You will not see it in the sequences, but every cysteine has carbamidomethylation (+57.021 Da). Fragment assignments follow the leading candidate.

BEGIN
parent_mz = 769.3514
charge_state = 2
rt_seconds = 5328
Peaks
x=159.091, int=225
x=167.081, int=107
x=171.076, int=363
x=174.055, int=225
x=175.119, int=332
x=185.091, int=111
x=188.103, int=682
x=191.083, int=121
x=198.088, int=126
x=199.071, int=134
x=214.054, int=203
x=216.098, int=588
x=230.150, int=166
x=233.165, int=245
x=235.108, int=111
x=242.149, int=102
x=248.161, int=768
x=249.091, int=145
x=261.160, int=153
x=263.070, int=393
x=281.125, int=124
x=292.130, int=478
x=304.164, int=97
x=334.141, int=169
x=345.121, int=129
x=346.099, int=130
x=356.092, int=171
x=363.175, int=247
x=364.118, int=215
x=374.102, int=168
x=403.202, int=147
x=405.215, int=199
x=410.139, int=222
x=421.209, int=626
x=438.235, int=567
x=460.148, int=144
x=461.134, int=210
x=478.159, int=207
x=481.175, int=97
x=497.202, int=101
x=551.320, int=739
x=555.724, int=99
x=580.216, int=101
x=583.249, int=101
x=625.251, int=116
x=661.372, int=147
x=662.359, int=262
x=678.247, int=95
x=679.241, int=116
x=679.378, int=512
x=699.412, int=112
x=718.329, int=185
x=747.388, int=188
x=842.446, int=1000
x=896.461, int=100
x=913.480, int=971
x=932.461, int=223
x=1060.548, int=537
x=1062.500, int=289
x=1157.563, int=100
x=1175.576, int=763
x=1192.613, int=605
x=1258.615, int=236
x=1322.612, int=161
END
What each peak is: 159.091 is immonium W, 188.103 is a2, 198.088 is b2-H2O, 199.071 is b2-NH3, 216.098 is b2, 230.150 is y2-H2O, 235.108 is internal AY, 242.149 is internal QL, 248.161 is y2, 249.091 is internal TM[+15.9949], 263.070 is internal M[+15.9949]D, 292.130 is internal YQ, 304.164 is internal LW[+3.9949], 334.141 is internal DFA, 345.121 is b3-H2O, 364.118 is internal TM[+15.9949]D, 405.215 is internal YQL, 410.139 is internal M[+15.9949]DF, 421.209 is y3-NH3, 438.235 is y3, 460.148 is b4-H2O, 461.134 is b4-NH3, 478.159 is b4, 481.175 is internal M[+15.9949]DFA, 497.202 is internal DFAY, 551.320 is y4, 661.372 is y5-H2O, 662.359 is y5-NH3, 679.241 is b6-NH3, 679.378 is y5, 842.446 is y6, 896.461 is y7-NH3, 913.480 is y7, 1060.548 is y8, 1157.563 is y9-H2O, 1175.576 is y9, 1258.615 is y10-CH4SO, 1322.612 is y10
Leading candidate: NTM[+15.9949]DFAYQLW[+3.9949]TK
Reliability: fairly high, 90%
Formula: C69H100N16O22S | Monoisotopic mass: 1536.6919 Da | Backbone bonds with an ion: 9 of 11 | Neutral mass: 1536.688 Da | Stretches of unproven order: N1-T2, T11-K12

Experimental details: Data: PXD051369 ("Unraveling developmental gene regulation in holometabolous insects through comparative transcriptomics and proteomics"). Sample organism: Bombyx mori. Sample details: material: whole animal; time: egg, freshly laid (white); stage: egg. Peptides were produced with trypsin as the protease. Which instrument and fragmentation? Orbitrap Exploris 480 and HCD.